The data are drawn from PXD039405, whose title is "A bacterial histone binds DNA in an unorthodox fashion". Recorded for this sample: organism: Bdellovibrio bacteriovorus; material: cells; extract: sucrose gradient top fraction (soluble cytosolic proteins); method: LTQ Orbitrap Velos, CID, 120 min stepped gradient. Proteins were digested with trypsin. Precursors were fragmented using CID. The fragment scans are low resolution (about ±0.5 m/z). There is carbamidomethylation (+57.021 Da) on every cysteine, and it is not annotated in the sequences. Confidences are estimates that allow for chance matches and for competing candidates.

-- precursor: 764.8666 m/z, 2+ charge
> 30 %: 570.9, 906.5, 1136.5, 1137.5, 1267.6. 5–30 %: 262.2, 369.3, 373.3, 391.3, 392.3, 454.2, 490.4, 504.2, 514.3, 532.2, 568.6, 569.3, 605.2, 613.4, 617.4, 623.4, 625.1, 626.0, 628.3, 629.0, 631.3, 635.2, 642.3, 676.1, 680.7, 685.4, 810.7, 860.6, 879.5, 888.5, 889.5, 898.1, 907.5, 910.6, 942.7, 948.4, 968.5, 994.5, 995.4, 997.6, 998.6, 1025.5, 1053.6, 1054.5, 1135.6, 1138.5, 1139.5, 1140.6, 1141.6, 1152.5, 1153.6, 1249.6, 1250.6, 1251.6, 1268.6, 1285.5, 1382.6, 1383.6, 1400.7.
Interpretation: DTGDSFFVRIEDK
Confidence: 0.99
Elemental formula: C67H101N17O24 | Theoretical neutral mass: 1527.7205 Da | Precursor mass error: -1.2 ppm | Share of listed intensity explained: 51% | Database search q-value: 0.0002 | Organism: Bdellovibrio bacteriovorus | Residues the ladder does not order: D1-G3, F7-R9
Annotation:
y2	262.2
y3-H2O	373.3
y3	391.3
y7++	454.2
y4	504.2
y9++	570.9
b6-H2O	605.2
b6	623.4
y10++	628.3
y5-H2O	642.3
y7-H2O	888.5
y7	906.5
y7 isotope	907.5
b9	1025.5
y8	1053.6
y8 isotope	1054.5
y9	1140.6
y9 isotope	1141.6
b11-H2O	1249.6
b11	1267.6
b11 isotope	1268.6
b12	1382.6
b12 isotope	1383.6